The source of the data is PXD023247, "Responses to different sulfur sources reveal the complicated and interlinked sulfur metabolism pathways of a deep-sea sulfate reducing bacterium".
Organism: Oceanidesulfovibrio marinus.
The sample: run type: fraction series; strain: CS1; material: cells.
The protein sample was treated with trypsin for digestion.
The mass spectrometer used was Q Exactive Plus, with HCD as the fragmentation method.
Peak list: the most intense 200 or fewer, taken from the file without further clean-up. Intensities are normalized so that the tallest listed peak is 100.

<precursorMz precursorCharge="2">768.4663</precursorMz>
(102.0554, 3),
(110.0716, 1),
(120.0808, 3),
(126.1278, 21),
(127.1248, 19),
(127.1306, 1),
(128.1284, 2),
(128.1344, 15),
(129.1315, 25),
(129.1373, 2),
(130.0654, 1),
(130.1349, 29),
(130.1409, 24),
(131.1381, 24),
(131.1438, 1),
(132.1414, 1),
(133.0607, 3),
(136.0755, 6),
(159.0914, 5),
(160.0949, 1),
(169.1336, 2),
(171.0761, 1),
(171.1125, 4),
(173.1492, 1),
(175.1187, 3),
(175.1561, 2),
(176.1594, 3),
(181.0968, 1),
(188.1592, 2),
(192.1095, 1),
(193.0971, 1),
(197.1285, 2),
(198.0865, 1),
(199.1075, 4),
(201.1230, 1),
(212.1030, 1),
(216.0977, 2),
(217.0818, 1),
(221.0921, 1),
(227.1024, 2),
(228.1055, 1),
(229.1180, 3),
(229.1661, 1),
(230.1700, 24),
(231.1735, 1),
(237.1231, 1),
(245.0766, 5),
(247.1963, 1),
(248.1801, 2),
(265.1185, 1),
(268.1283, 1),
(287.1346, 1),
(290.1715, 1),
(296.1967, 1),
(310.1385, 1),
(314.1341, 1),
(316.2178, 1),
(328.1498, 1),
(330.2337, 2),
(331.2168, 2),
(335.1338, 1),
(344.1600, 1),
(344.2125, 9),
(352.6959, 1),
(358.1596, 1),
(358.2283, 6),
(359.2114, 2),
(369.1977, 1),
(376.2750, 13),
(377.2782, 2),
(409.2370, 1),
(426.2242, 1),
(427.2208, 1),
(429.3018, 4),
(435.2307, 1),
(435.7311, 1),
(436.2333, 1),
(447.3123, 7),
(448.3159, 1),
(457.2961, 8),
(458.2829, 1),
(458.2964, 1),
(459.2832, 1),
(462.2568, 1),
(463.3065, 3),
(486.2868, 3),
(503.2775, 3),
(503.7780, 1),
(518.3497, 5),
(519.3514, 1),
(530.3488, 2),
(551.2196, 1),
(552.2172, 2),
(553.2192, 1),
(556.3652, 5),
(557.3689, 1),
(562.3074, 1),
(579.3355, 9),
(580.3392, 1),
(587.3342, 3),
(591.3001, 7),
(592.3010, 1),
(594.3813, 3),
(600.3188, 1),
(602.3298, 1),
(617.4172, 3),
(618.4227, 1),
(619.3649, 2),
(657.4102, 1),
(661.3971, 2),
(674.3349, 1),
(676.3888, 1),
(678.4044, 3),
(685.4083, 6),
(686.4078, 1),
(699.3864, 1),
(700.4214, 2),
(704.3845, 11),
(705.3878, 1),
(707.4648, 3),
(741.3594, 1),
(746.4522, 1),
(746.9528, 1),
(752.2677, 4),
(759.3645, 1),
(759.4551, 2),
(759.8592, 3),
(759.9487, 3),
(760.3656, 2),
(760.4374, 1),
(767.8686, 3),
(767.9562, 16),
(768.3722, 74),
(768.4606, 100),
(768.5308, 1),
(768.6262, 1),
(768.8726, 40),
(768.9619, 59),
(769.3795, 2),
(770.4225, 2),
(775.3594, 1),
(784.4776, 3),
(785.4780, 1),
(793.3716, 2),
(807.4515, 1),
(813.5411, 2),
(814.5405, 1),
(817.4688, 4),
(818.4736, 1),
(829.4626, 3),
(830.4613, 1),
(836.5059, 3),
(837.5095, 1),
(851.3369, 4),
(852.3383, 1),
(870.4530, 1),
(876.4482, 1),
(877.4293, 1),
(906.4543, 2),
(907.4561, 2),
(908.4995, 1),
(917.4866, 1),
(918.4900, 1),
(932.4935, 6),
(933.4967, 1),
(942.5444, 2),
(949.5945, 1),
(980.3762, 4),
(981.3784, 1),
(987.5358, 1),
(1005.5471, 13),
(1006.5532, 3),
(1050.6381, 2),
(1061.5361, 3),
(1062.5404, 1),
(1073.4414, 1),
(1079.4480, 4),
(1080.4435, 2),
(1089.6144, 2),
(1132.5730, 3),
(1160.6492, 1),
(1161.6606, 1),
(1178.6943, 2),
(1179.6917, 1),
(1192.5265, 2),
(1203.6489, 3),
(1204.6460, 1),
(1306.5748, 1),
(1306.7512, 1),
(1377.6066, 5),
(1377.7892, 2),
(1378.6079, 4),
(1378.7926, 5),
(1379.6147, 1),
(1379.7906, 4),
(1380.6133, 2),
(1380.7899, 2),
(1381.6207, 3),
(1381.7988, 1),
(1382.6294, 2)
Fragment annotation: 376.2750 is y1, 447.3123 is y2, 594.3813 is y3, 707.4648 is y4, 836.5059 is y5, 949.5945 is y6, 1050.6381 is y7, 1178.6943 is y8, 358.2283 is b1, 486.2868 is b2, 587.3342 is b3, 700.4214 is b4, 829.4626 is b5, 942.5444 is b6, 1089.6144 is b7, 1160.6492 is b8, 429.3018 is y2-18, 330.2337 is a1, 759.4551 is prec-18^2, 759.9487 is prec-17^2, 768.4606 is prec^2, 102.0554 is imm. E, 120.0808 is imm. F, 230.1700 is whole tag, 126.1278 is reporter, 127.1248 is reporter, 127.1306 is reporter, 128.1284 is reporter, 128.1344 is reporter, 129.1315 is reporter, 129.1373 is reporter, 130.1349 is reporter, 130.1409 is reporter, 131.1381 is reporter, 131.1438 is reporter, 132.1414 is reporter isotope, 231.1735 is whole tag isotope, 377.2782 is y1 isotope, 448.3159 is y2 isotope, 830.4613 is b5 isotope, 837.5095 is y5 isotope, 1161.6606 is b8 isotope, 1179.6917 is y8 isotope
Likeliest peptide: (tmt)-QQTIELFAK(tmt) (0.99)
Monoisotopic mass: 1534.9125 Da
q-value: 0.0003
Protein's organism: Oceanidesulfovibrio marinus
Order not fixed by the main ion series: none
Looks chimeric with: (tmt)-TMELLDEANTSTYGNPTPTEVPLGHR/4 at m/z 768.89, with 175.1187 is y1, 369.1977 is y3, 462.2568 is b2, 579.3355 is y5, 591.3001 is b3, 678.4044 is y6, 704.3845 is b4, 807.4515 is y7, 817.4688 is b5, 908.4995 is y8, 932.4935 is b6, 1005.5471 is y9, 1061.5361 is b7, 1132.5730 is b8, 1203.6489 is y11